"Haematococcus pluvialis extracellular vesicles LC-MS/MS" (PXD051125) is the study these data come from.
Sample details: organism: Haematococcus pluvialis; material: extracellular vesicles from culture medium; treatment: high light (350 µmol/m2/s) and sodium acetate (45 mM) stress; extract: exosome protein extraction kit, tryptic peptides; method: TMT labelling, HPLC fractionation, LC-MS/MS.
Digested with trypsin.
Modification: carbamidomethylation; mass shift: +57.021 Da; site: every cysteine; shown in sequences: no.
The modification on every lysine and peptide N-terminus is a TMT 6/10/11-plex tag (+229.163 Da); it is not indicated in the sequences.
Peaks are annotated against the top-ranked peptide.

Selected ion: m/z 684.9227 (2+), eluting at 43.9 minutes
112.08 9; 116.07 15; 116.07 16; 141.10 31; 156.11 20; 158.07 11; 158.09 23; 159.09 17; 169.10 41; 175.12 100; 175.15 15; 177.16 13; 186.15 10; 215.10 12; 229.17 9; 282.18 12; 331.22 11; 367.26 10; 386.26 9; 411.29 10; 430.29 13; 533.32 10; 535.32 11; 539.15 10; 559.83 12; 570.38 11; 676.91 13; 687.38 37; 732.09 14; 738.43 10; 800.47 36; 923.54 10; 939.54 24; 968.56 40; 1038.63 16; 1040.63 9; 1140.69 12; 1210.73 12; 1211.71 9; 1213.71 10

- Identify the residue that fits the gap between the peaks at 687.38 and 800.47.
  The peaks are 113.09 apart, matching leucine or isoleucine (L/I) with residue mass 113.08.

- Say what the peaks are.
  141.10 → internal PA-CO
158.09 → y1-NH3
169.10 → internal PA
175.12 → y1
282.18 → internal LPA
331.22 → b1
430.29 → b2
687.38 → b4
800.47 → b5
968.56 → b7
1038.63 → y9

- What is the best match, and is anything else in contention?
  TVQELPAILR (very strong)